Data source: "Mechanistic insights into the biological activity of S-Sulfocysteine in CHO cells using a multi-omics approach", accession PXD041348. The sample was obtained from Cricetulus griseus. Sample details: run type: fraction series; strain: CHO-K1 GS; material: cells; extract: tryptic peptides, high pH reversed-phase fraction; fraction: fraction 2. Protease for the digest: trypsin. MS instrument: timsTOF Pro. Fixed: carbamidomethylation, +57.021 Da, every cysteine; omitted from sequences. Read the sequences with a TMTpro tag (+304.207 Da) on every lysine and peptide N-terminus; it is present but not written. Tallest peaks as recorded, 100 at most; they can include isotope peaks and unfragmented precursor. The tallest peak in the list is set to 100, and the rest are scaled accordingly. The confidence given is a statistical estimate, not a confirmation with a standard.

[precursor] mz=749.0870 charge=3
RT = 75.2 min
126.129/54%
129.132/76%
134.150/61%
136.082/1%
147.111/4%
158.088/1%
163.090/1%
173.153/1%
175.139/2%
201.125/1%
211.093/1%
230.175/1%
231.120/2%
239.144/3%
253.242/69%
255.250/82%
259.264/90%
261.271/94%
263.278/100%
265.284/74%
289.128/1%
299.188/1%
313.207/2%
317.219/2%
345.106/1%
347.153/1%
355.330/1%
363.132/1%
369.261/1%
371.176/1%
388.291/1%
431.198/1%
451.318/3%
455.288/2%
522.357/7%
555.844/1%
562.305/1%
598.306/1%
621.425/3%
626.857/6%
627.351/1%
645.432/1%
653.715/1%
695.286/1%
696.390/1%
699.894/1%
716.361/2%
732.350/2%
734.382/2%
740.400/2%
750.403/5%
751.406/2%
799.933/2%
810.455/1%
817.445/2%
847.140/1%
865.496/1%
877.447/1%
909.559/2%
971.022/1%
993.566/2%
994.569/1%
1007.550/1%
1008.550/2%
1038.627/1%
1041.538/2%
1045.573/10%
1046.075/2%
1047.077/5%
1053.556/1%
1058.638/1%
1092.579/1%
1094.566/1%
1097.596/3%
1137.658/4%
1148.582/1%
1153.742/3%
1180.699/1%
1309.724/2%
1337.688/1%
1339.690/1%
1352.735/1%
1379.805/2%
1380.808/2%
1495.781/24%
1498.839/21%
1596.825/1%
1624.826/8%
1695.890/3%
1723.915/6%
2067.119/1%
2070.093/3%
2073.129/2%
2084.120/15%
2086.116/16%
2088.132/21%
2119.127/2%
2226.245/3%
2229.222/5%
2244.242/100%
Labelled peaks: reporter ion (129.132), reporter ion (134.150), reporter ion (126.129), b9 (1495.781), b10 (1624.826), y2 (522.357), b6^2 (626.857), b11 (1723.915), b5 (1137.658), y1 (451.318), y3 (621.425), b7 (1309.724), y7 (993.566), b3^2 (455.288), b3 (909.559), y5 (865.496), y7 iso1 (994.569), b4 (1038.627), b1^2 (369.261)
Candidate: KGDEVDGADEVAK
Conf.: 0.90
Runners-up: none
Modified residues: only the fixed ones; Elemental formula: C78[13C]21H164N18[15N]6O33; Calculated mass: 2244.2419 Da; Error: -1.2 ppm; Intensity explained: 25%; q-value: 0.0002; Neutral mass: 2244.239 Da; Residues the ladder does not order: G2-D3